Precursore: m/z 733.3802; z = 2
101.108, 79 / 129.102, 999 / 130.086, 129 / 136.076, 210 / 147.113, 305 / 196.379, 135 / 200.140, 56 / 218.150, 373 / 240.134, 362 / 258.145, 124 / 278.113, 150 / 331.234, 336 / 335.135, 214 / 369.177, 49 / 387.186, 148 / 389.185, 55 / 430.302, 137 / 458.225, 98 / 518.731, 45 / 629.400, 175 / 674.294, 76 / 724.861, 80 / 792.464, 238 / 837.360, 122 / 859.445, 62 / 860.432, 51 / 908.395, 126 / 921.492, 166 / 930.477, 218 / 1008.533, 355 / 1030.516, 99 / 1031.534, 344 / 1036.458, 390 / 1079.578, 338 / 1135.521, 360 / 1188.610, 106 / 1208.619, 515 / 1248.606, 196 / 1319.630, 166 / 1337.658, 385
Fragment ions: 101.11 -> a1, 129.10 -> y1-H2O, 130.09 -> y1-NH3, 136.08 -> immonium Y, 147.11 -> y1, 200.14 -> y2-H2O, 218.15 -> y2, 240.13 -> b2-H2O, 258.15 -> b2, 331.23 -> y3, 369.18 -> b3-H2O, 387.19 -> b3, 430.30 -> y4, 458.23 -> b4, 518.73 -> b9++, 629.40 -> y6, 674.29 -> b6, 724.86 -> p-NH3++, 792.46 -> y7, 837.36 -> b7, 908.40 -> b8, 921.49 -> y8, 1008.53 -> y9, 1036.46 -> b9, 1079.58 -> y10, 1135.52 -> b10, 1208.62 -> y11, 1248.61 -> b11, 1319.63 -> b12, 1337.66 -> y12
Putative IDs:
1) KEEASEYAQVLAK, confident
PTMs: none; Monoisotopic mass: 1464.7460 Da; Precursor mass error: -0.1 ppm; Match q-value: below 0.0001; From protein: 40S ribosomal protein S6 (SMACR_06262, A0A8S8ZJN1); Observed mass: 1464.746 Da; Termini: one end was not made by the enzyme

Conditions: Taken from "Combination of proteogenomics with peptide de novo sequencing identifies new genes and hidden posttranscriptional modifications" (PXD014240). Organism(s): Sordaria macrospora. Conditions of this sample: strain: R19027 (wild type); genotype: wild type; genome: PRJNA391581; material: mycelium; time: 7 days; medium: BMM liquid medium; method: trypsin digestion, pH 8. The digestion used trypsin.